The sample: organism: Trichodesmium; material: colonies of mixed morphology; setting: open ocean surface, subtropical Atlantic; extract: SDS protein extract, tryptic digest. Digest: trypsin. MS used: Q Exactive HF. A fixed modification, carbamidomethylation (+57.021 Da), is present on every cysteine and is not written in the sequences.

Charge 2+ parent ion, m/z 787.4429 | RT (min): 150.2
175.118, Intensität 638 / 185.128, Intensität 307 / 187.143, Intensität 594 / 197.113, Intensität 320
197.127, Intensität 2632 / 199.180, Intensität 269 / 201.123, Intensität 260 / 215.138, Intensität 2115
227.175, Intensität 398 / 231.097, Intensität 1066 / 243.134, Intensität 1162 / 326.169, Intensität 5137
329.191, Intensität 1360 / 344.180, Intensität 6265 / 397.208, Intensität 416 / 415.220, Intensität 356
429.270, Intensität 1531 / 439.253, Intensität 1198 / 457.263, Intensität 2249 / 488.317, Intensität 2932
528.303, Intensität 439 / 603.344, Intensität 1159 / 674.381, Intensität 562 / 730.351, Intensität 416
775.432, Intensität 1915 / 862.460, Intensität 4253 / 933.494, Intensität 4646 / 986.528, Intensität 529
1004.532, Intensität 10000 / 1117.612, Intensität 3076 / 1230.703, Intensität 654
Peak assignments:
* 175.118 = y1+ +R
* 488.317 = y4+ +LVT
* 603.344 = y5+ +D
* 862.460 = y8+ +ATS
* 933.494 = y9+ +A
* 1004.532 = y10+ +A
* 1117.612 = y11+ +I
* 1230.703 = y12+ +L
* 215.138 = b2+ +IT
* 344.180 = b3+ +E
* 457.263 = b4+ +L
* 986.528 = y10-H2O+
* 197.127 = b2-H2O+
* 326.169 = b3-H2O+
* 439.253 = b4-H2O+
* 187.143 = a2+
* 429.270 = a4+
* 185.128 = internal-IA
* 199.180 = internal-LI-CO
* 201.123 = internal-VT
* 227.175 = internal-LI
* 231.097 = internal-TE
* 243.134 = internal-EL
Assignment: ITELIAAATSDLVTR
Confidence in the match: very strong, 99%
Other possibilities: nothing close
Modifications: none
Formula: C68H120N18O24
Precursor error: -0.7 ppm
Matched intensity: 90%
Bonds covered: 9 of 14
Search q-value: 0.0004
Measured neutral mass: 1572.871 Da